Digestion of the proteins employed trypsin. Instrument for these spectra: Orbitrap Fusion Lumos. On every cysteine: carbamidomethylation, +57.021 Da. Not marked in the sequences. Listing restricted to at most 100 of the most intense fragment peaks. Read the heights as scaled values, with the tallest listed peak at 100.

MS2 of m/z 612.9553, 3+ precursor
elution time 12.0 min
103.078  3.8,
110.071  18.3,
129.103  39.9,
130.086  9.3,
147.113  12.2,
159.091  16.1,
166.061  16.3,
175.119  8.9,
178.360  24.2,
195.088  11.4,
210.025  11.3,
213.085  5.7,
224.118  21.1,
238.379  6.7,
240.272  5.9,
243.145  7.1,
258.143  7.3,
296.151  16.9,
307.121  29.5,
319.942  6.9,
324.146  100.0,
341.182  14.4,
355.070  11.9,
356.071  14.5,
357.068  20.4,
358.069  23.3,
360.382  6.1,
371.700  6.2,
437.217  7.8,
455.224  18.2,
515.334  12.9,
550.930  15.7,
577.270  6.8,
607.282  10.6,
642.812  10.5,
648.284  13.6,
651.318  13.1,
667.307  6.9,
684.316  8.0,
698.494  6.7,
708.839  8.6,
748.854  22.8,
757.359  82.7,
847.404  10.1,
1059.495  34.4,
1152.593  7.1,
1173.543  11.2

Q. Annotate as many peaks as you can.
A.
y1 +K: 147.113
y7: 847.404
y9 +PD: 1059.495
y10 +N: 1173.543
y11++ +K: 651.318
y12++ +D: 708.839
y13++ +P: 757.359
y14+++ +H: 550.930
b2 +WH: 324.146
y1-H2O: 129.103
y1-NH3: 130.086
y2-H2O: 258.143
y11-NH3++: 642.812
y13-NH3++: 748.854
a2: 296.151
precursor-NH3+++: 607.282
internal PD: 213.085
internal KN: 243.145
internal PDK: 341.182
internal PDKN: 455.224
internal PDKNPD: 667.307
imm H: 110.071
imm W: 159.091

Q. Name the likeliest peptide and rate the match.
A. WHPDKNPDNKEEAEK (99%)